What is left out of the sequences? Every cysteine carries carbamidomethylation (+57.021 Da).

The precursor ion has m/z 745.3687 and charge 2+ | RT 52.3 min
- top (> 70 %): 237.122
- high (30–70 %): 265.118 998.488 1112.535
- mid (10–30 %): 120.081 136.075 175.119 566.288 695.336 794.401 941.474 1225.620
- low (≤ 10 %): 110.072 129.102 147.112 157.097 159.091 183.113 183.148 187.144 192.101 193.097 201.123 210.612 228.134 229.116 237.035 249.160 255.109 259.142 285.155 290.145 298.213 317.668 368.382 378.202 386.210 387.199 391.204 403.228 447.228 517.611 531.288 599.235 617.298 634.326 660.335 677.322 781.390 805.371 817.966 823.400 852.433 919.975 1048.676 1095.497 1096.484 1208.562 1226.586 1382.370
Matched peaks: {"175.119": "y1", "290.145": "y2", "403.228": "y3", "566.288": "y4", "695.336": "y5", "794.401": "y6", "941.474": "y7", "998.488": "y8", "1112.535": "y9", "1225.620": "y10", "265.118": "b2", "378.202": "b3", "677.322": "y5-H2O", "1095.497": "y9-NH3", "237.122": "a2", "201.123": "int. VE-CO", "228.134": "int. LN", "229.116": "int. VE", "285.155": "int. LNG", "120.081": "immonium F", "136.075": "immonium Y"}
Match: TYLNGFVEYLDR
ID confidence: 0.99
Runners-up: none
Calculated mass: 1488.7249 Da | Cleavages seen: 10 of 11 | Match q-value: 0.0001 | Source protein: Rhoptry neck protein RON3 (TGGT1_223920, S7UWM8) | Location: 1084-1095 | Order not shown by the fragments: T1-Y2

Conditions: The sample was sourced from Toxoplasma gondii GT1. Enzyme used for proteolysis: trypsin. Spectra were acquired on Q Exactive Plus.